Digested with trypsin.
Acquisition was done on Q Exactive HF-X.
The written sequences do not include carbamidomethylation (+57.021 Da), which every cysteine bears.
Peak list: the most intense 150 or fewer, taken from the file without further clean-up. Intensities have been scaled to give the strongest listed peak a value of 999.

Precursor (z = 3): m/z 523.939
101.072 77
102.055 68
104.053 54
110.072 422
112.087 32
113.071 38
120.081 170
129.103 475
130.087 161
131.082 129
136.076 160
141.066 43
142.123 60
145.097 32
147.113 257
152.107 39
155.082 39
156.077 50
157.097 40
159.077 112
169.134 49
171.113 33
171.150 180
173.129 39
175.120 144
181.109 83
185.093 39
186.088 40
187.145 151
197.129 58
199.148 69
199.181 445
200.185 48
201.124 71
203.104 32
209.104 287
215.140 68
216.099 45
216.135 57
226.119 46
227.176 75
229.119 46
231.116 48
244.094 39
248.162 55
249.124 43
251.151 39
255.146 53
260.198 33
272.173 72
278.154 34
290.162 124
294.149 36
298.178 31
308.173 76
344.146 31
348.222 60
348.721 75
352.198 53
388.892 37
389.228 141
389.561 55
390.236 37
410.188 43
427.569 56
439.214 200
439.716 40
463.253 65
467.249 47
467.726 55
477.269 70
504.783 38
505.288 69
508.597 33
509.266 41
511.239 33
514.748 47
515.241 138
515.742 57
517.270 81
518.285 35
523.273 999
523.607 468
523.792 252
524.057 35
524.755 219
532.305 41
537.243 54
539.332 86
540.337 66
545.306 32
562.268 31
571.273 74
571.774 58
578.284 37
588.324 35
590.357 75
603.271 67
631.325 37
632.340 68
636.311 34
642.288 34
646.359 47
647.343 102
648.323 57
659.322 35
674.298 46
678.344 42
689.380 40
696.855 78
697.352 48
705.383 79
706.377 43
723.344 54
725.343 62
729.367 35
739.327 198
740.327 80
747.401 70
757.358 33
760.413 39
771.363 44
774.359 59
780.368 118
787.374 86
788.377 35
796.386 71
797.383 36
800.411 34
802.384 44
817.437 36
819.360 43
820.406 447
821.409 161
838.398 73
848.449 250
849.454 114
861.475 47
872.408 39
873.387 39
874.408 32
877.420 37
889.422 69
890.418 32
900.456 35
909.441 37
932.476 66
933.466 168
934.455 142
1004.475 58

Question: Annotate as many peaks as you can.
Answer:
147.113: y_1
248.162: y_2
463.253: y_4
578.284: y_5
725.343: y_6
796.386: y_7
1004.475: y_9
571.273: y_10++
678.344: y_12++
215.140: b_2
129.103: y_1-H2O
130.087: y_1-NH3
562.268: y_10-H2O++
197.129: b_2-H2O
298.178: b_3-H2O
187.145: a_2
110.072: immonium H
120.081: immonium F
571.774: y_10++ iso1
797.383: y_7 iso1

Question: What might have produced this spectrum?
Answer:
#1 ITTIHAHAFDTNTK, 99%

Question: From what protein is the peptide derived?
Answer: Uncharacterized protein (DPMN_129634, A0A9D4H316, Dreissena polymorpha), residues 341 to 354.

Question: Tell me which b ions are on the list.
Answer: b2.

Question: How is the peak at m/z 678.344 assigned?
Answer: m/z 678.344 is identified as y_12++, representing the last 12 residues (TIHAHAFDTNTK), charge 2+.